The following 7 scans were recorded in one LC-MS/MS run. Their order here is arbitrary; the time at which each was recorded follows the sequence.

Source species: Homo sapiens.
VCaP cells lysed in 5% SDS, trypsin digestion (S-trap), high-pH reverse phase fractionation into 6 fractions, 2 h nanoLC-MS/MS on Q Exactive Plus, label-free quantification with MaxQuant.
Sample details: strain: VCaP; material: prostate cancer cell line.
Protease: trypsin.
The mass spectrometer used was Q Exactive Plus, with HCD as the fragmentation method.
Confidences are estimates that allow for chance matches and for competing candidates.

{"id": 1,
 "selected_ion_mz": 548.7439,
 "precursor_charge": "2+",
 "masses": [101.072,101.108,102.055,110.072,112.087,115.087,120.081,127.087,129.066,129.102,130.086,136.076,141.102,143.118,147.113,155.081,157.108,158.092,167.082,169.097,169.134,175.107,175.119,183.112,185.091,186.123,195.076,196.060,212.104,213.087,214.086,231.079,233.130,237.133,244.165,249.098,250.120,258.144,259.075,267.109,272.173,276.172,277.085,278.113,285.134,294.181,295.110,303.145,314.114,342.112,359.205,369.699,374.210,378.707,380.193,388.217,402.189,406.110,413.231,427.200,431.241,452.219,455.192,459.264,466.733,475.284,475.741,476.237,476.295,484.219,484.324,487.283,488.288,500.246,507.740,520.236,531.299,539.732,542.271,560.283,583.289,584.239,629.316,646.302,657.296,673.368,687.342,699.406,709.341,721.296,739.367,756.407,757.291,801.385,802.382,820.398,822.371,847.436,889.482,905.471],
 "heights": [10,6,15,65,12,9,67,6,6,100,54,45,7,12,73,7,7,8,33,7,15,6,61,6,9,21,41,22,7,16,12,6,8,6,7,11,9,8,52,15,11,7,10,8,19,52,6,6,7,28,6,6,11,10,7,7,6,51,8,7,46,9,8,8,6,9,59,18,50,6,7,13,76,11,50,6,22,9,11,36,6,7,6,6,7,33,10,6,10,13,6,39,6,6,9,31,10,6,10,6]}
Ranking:
  EM(+15.99)M(+15.99)LEHFK, probability 0.99
Matched peaks:
| m/z | ion |
|---|---|
| 101.108 | immonium K |
| 102.055 | a1 |
| 110.072 | immonium H |
| 120.081 | immonium F |
| 129.102 | y1-H2O |
| 130.086 | y1-NH3 |
| 147.113 | y1 |
| 213.087 | b2-CH4SO |
| 259.075 | b2-H2O |
| 276.172 | y2-H2O |
| 277.085 | b2 |
| 294.181 | y2 |
| 380.193 | LEH internal |
| 402.189 | y6-NH3++ |
| 406.110 | b3-H2O |
| 413.231 | y3-H2O |
| 431.241 | y3 |
| 484.219 | y7++ |
| 542.271 | y4-H2O |
| 560.283 | y4 |
| 673.368 | y5 |
| 756.407 | y6-CH4SO |
| 820.398 | y6 |
tR = 29.7 min

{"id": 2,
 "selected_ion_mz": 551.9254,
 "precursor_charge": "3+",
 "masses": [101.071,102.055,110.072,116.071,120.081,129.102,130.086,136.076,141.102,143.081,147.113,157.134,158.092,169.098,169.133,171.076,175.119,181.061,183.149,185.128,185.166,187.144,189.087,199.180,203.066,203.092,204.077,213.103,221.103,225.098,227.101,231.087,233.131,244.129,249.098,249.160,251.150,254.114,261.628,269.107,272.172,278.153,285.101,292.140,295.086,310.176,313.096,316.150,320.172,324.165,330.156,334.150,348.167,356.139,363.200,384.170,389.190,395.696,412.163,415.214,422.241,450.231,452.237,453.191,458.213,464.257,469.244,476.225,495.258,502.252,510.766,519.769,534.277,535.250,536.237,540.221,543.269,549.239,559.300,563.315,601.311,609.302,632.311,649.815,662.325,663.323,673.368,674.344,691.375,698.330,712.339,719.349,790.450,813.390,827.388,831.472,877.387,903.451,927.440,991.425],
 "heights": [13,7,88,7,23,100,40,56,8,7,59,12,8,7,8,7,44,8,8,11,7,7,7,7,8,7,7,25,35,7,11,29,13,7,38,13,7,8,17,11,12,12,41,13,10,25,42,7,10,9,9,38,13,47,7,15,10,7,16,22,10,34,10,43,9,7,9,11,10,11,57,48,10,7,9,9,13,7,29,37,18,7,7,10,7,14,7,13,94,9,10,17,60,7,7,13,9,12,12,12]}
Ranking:
  M(+15.99)HAPPINM(+15.99)ESVHMK, probability 0.99
Matched peaks:
| m/z | ion |
|---|---|
| 102.055 | immonium E |
| 110.072 | immonium H |
| 129.102 | y1-H2O |
| 130.086 | y1-NH3 |
| 147.113 | y1 |
| 221.103 | b2-CH4SO |
| 227.101 | b4++ |
| 278.153 | y2 |
| 285.101 | b2 |
| 292.140 | b3-CH4SO |
| 316.150 | ESV internal |
| 324.165 | SVH internal |
| 356.139 | b3 |
| 389.190 | b7++ |
| 415.214 | y3 |
| 422.241 | PPIN internal |
| 453.191 | b4 |
| 601.311 | y5 |
| 649.815 | y11++ |
| 663.323 | b6 |
| 712.339 | y6-H2O |
| 813.390 | y7-CH4SO |
| 877.387 | y7 |
| 927.440 | y8-CH4SO |
| 991.425 | y8 |
tR = 31.0 min

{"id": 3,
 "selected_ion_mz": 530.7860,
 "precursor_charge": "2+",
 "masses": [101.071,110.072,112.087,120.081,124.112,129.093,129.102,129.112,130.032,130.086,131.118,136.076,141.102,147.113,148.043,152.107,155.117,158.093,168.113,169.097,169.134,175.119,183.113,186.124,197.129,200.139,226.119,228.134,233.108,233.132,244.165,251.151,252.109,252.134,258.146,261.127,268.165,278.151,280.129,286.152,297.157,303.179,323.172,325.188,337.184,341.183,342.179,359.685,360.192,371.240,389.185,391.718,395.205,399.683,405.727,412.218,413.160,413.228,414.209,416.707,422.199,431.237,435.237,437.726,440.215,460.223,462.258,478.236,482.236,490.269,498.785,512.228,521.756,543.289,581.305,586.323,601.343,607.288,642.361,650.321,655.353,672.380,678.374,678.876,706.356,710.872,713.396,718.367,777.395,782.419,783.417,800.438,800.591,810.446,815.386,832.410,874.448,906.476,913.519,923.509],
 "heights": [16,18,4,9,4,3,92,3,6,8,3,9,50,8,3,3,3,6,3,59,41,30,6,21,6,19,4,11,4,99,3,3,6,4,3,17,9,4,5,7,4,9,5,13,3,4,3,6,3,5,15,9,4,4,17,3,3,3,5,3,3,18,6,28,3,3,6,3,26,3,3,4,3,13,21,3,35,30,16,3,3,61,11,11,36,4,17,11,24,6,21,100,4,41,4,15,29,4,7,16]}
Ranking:
  M(+15.99)IQAAVQQR, probability 0.99
Matched peaks:
| m/z | ion |
|---|---|
| 101.071 | immonium Q |
| 112.087 | immonium R-NH3 |
| 129.112 | immonium R |
| 158.093 | y1-NH3 |
| 175.119 | y1 |
| 197.129 | b2-CH4SO |
| 233.132 | a2 |
| 261.127 | b2 |
| 286.152 | y2-NH3 |
| 303.179 | y2 |
| 325.188 | b3-CH4SO |
| 389.185 | b3 |
| 413.228 | y3-H2O |
| 414.209 | y3-NH3 |
| 431.237 | y3 |
| 460.223 | b4 |
| 498.785 | parent-CH4SO++ |
| 601.343 | y5 |
| 655.353 | y6-NH3 |
| 672.380 | y6 |
| 783.417 | y7-NH3 |
| 800.438 | y7 |
| 913.519 | y8 |
Apparently also in the isolation window: NLNHVSYGR, charge 2, m/z 530.27; its peaks: b2 228.134, b3 342.179, y3 395.205, y4 482.236, y5 581.305, y6 718.367, y7 832.410
tR = 26.2 min

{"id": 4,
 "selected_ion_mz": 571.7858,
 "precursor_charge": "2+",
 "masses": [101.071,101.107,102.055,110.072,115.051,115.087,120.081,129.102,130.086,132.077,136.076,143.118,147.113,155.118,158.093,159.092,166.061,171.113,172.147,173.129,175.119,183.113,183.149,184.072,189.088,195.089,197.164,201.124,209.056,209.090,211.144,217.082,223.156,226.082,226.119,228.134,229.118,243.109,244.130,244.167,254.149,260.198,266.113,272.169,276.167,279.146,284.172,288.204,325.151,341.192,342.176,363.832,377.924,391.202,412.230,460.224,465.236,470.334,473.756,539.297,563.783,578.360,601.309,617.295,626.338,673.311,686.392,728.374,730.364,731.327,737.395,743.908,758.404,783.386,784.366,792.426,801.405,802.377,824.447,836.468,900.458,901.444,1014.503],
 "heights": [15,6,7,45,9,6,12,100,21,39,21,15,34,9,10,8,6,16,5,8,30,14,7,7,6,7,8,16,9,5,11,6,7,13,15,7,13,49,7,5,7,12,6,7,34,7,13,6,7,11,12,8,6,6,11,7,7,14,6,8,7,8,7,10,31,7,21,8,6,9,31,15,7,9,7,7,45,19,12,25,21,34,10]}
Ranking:
  NQVAEM(+15.99)LGHK, probability 0.99
Matched peaks:
| m/z | ion |
|---|---|
| 101.071 | immonium Q |
| 101.107 | immonium K |
| 102.055 | immonium E |
| 110.072 | immonium H |
| 129.102 | y1-H2O |
| 130.086 | y1-NH3 |
| 147.113 | y1 |
| 226.082 | b2-NH3 |
| 243.109 | b2 |
| 284.172 | y2 |
| 325.151 | b3-NH3 |
| 341.192 | y3 |
| 342.176 | b3 |
| 601.309 | y5 |
| 730.364 | y6 |
| 737.395 | y7-CH4SO |
| 783.386 | y7-H2O |
| 784.366 | b7-H2O |
| 801.405 | y7 |
| 802.377 | b7 |
| 900.458 | y8 |
tR = 25.0 min

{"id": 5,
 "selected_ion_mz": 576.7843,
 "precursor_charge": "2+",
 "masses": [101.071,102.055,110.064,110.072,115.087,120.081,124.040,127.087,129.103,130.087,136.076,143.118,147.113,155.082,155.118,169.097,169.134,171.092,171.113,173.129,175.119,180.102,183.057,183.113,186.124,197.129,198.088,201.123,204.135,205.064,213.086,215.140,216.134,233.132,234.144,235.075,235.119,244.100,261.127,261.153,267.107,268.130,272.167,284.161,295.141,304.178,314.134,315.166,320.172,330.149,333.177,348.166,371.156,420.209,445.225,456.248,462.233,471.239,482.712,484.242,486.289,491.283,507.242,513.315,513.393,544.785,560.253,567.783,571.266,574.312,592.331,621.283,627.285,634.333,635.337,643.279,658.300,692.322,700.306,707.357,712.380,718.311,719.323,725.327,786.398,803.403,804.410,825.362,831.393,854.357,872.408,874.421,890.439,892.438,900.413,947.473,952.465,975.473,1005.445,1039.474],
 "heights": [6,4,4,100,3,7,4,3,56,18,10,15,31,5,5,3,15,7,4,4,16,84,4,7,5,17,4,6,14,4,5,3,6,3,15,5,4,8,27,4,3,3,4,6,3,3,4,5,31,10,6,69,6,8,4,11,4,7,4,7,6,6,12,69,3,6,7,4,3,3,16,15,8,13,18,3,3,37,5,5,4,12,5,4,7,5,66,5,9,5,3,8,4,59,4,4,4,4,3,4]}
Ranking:
  LM(+15.99)SLANSSEGK, probability 0.99
Matched peaks:
| m/z | ion |
|---|---|
| 102.055 | immonium E |
| 129.103 | y1-H2O |
| 130.087 | y1-NH3 |
| 147.113 | y1 |
| 186.124 | y2-H2O |
| 197.129 | b2-CH4SO |
| 204.135 | y2 |
| 233.132 | a2 |
| 261.127 | b2 |
| 284.161 | b3-CH4SO |
| 315.166 | y3-H2O |
| 330.149 | b3-H2O |
| 333.177 | y3 |
| 420.209 | y4 |
| 507.242 | y5 |
| 544.785 | parent-CH4SO++ |
| 567.783 | parent-H2O++ |
| 621.283 | y6 |
| 692.322 | y7 |
| 874.421 | y9-H2O |
| 892.438 | y9 |
| 975.473 | y10-CH4SO |
| 1039.474 | y10 |
tR = 28.2 min

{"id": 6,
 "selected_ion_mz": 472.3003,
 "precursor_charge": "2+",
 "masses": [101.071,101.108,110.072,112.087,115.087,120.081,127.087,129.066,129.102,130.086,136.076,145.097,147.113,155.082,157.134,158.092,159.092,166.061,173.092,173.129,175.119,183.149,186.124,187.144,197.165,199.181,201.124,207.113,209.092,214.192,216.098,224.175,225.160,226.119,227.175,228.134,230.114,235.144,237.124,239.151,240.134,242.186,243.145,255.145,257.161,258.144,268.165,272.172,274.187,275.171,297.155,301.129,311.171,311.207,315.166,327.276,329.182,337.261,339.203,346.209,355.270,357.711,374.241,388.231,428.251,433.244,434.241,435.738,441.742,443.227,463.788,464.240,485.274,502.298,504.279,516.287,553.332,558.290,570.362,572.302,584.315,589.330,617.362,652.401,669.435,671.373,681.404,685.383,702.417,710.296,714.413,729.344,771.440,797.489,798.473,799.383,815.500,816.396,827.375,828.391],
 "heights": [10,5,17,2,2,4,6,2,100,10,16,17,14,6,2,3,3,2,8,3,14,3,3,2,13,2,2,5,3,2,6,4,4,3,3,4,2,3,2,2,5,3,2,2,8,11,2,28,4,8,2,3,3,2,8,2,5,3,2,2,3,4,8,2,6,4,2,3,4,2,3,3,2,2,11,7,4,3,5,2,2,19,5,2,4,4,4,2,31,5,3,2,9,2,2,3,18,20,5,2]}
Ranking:
  KLISQVQK, probability 0.99
Matched peaks:
| m/z | ion |
|---|---|
| 101.071 | immonium Q |
| 101.108 | a1 |
| 129.102 | y1-H2O |
| 130.086 | y1-NH3 |
| 147.113 | y1 |
| 214.192 | a2 |
| 224.175 | b2-H2O |
| 225.160 | b2-NH3 |
| 242.186 | b2 |
| 257.161 | y2-H2O |
| 258.144 | y2-NH3 |
| 275.171 | y2 |
| 297.155 | SQV-H2O internal |
| 311.171 | ISQ-H2O internal |
| 315.166 | SQV internal |
| 327.276 | a3 |
| 329.182 | ISQ internal |
| 337.261 | b3-H2O |
| 355.270 | b3 |
| 374.241 | y3 |
| 428.251 | ISQV internal |
| 443.227 | SQVQ internal |
| 463.788 | parent-NH3++ |
| 485.274 | y4-NH3 |
| 502.298 | y4 |
| 553.332 | b5-NH3 |
| 570.362 | b5 |
| 572.302 | y5-NH3 |
| 589.330 | y5 |
| 652.401 | b6-NH3 |
| 669.435 | b6 |
| 685.383 | y6-NH3 |
| 702.417 | y6 |
| 797.489 | b7 |
| 798.473 | y7-NH3 |
| 815.500 | y7 |
tR = 24.3 min

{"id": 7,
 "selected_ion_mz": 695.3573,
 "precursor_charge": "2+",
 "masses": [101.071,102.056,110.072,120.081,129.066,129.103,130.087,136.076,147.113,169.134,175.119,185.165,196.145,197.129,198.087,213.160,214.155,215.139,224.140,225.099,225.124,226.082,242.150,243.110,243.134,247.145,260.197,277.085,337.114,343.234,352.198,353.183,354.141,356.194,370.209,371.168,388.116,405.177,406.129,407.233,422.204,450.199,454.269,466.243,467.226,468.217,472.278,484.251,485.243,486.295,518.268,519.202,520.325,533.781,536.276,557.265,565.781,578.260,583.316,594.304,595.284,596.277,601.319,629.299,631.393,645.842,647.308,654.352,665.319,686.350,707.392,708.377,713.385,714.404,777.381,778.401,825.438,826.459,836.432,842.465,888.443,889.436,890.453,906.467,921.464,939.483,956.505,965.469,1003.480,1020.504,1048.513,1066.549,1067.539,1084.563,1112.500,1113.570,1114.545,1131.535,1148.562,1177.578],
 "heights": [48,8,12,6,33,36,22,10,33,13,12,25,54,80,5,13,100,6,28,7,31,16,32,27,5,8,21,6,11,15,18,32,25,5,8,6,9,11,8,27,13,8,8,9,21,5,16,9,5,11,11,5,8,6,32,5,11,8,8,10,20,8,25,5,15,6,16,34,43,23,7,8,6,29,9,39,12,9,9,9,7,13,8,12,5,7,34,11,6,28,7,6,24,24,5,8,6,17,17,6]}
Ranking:
  QIQNQLEEM(+15.99)LK, probability 0.99
Matched peaks:
| m/z | ion |
|---|---|
| 101.071 | a1 |
| 102.056 | immonium E |
| 129.103 | y1-H2O |
| 130.087 | y1-NH3 |
| 147.113 | y1 |
| 214.155 | a2 |
| 215.139 | LE-CO internal |
| 224.140 | b2-H2O |
| 225.124 | b2-NH3 |
| 242.150 | b2 |
| 243.110 | QN internal |
| 243.134 | LE internal |
| 260.197 | y2 |
| 277.085 | EM(+15.99) internal |
| 343.234 | y3-CH4SO |
| 352.198 | b3-H2O |
| 353.183 | b3-NH3 |
| 356.194 | IQN internal |
| 370.209 | b3 |
| 371.168 | QNQ internal |
| 388.116 | EEM(+15.99)-H2O internal |
| 406.129 | EEM(+15.99) internal |
| 407.233 | y3 |
| 466.243 | b4-H2O |
| 467.226 | b4-NH3 |
| 472.278 | y4-CH4SO |
| 484.251 | b4 |
| 518.268 | y4-H2O |
| 536.276 | y4 |
| 565.781 | y9-H2O++ |
| 594.304 | b5-H2O |
| 595.284 | b5-NH3 |
| 601.319 | y5-CH4SO |
| 647.308 | y5-H2O |
| 665.319 | y5 |
| 686.350 | parent-H2O++ |
| 714.404 | y6-CH4SO |
| 778.401 | y6 |
| 836.432 | b7-H2O |
| 842.465 | y7-CH4SO |
| 888.443 | y7-H2O |
| 889.436 | y7-NH3 |
| 906.467 | y7 |
| 956.505 | y8-CH4SO |
| 965.469 | b8-H2O |
| 1003.480 | y8-NH3 |
| 1020.504 | y8 |
| 1084.563 | y9-CH4SO |
| 1112.500 | b9-H2O |
| 1131.535 | y9-NH3 |
| 1148.562 | y9 |
tR = 52.3 min